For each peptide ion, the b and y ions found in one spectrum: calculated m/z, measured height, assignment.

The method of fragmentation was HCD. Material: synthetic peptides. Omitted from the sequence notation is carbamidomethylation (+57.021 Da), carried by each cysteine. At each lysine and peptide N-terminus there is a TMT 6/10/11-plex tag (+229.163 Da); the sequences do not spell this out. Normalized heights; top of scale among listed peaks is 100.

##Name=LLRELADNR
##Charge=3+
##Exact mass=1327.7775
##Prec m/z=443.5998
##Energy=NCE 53
m/e,rel. int.,Annotation
175.119,63,y1
289.162,100,y2
306.723,16,b3++
343.254,84,b1
371.245,11,b4++
404.189,5,y3
427.787,2,b5++
456.338,27,b2
475.226,8,y4
588.310,4,y5
717.353,2,y6
741.482,2,b4
END

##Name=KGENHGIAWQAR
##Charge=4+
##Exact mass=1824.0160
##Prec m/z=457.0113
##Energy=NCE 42
m/e,rel. int.,Annotation
175.119,21,y1
246.156,5,y2
294.218,2,b1++
322.728,2,b2++
342.203,10,b5+++
361.210,6,b6+++
374.215,9,y3
387.250,32,b3++
444.271,100,b4++
512.801,6,b5++
541.311,15,b6++
560.294,14,y4
597.853,2,b7++
631.331,27,y5
744.415,4,y6
801.437,6,y7
887.535,2,b4
END

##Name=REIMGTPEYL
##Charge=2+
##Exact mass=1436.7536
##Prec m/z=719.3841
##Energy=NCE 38
m/e,rel. int.,Annotation
132.102,9,y1
295.165,40,y2
386.271,10,b1
408.734,10,b5++
459.257,27,b6++
507.784,14,b7++
515.314,8,b2
521.261,14,y4
572.305,100,b8++
622.308,1,y5
628.398,5,b3
653.837,14,b9++
759.438,7,b4
816.460,11,b5
917.508,22,b6
1014.560,2,b7
1143.603,30,b8
END

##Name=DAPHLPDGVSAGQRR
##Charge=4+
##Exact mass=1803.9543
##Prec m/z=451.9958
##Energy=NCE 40
m/e,rel. int.,Annotation
175.119,19,y1
294.172,2,y5++
325.677,13,b4++
337.688,3,y6++
345.197,17,b1
382.219,1,b5++
387.222,2,y7++
415.733,42,y8++
416.234,100,b2
473.247,9,y9++
513.287,44,b3
516.300,2,y4
521.773,17,y10++
578.315,2,y11++
587.337,1,y5
650.346,13,b4
674.369,9,y6
830.459,2,y8
945.486,1,y9
END

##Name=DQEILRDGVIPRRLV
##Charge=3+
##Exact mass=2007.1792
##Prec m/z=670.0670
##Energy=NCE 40
m/e,rel. int.,Annotation
118.086,7,y1
231.170,14,y2
320.716,5,y5++
345.197,70,b1
387.271,56,y3
455.303,92,y8++
473.256,25,b2
492.787,16,b6++
512.817,14,y9++
550.301,57,b7++
578.812,14,b8++
602.298,100,b3
628.346,34,b9++
640.425,15,y5
684.888,46,b10++
703.951,9,y12++
715.382,54,b4
733.414,7,b11++
828.466,28,b5
832.502,20,y14++
909.599,30,y8
1099.594,14,b7
END

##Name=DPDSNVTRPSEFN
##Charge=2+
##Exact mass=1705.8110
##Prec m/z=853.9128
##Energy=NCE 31
m/e,rel. int.,Annotation
345.197,100,b1
557.277,38,b3
557.788,15,b8++
593.257,12,y5
714.352,15,b11++
758.352,4,b5
787.886,12,b12++
857.420,4,b6
1150.549,12,y10
1362.628,15,y12
END

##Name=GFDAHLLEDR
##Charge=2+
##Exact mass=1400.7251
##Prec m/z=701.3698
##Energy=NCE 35
m/e,rel. int.,Annotation
175.119,100,y1
287.192,12,b1
290.146,51,y2
379.195,62,b5++
391.711,1,y6++
419.188,7,y3
434.260,8,b2
435.737,23,b6++
492.279,7,b7++
532.273,6,y4
549.287,78,b3
556.801,6,b8++
614.314,6,b9++
620.324,41,b4
645.357,8,y5
757.383,31,b5
782.416,6,y6
853.453,44,y7
870.467,11,b6
968.480,4,y8
983.551,5,b7
1112.594,5,b8
1115.548,2,y9
1227.621,11,b9
END

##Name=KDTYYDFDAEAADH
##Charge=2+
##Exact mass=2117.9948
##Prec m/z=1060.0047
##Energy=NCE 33
m/e,rel. int.,Annotation
156.077,100,y1
271.104,65,y2
342.141,37,y3
413.178,40,y4
542.221,10,y5
587.428,16,b1
613.258,22,y6
696.366,11,b7++
702.455,37,b2
728.285,5,y7
753.879,92,b8++
789.398,38,b9++
803.503,9,b3
853.919,77,b10++
875.353,14,y8
889.438,45,b11++
924.956,15,b12++
966.566,10,b4
982.470,64,b13++
990.380,3,y9
1129.629,11,b5
1153.443,2,y10
1244.656,42,b6
1391.725,3,b7
1417.554,4,y12
1506.752,25,b8
1577.789,5,b9
1706.831,9,b10
1777.869,5,b11
1963.933,3,b13
END

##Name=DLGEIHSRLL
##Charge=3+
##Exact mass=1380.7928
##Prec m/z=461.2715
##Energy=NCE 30
m/e,rel. int.,Annotation
132.102,3,y1
245.186,1,y2
313.193,83,y5++
345.197,11,b1
369.735,38,y6++
401.287,5,y3
434.256,2,y7++
447.748,13,b6++
458.281,8,b2
462.767,2,y8++
488.319,70,y4
491.264,2,b7++
515.303,24,b3
519.309,7,y9++
569.314,5,b8++
625.378,60,y5
625.856,3,b9++
644.345,100,b4
738.462,6,y6
757.429,35,b5
END

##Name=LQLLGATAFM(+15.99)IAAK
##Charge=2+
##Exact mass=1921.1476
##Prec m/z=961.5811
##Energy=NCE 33
m/e,rel. int.,Annotation
343.254,72,b1
376.276,82,y1
447.313,63,y2
471.313,92,b2
518.350,63,y3
584.397,94,b3
631.434,23,y4
697.481,100,b4
754.502,35,b5
778.469,9,y5
790.458,1,y13++
825.540,41,b6
925.538,14,y6
926.587,33,b7
996.575,9,y7
997.624,25,b8
1097.623,12,y8
1144.693,17,b9
1168.660,6,y9
1225.681,22,y10
1291.728,5,b10
1338.765,9,y11
1404.812,4,b11
1451.849,6,y12
1475.849,5,b12
1546.886,3,b13
1579.908,4,y13
END

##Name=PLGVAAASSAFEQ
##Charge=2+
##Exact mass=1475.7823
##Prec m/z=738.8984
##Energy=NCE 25
m/e,rel. int.,Annotation
147.076,100,y1
276.119,55,y2
423.187,43,y3
494.225,10,y4
497.328,3,b3
581.257,7,y5
596.397,22,b4
667.434,26,b5
668.289,7,y6
809.508,52,b7
881.400,3,y9
896.540,33,b8
983.572,19,b9
1054.609,62,b10
1201.678,66,b11
1330.720,47,b12
END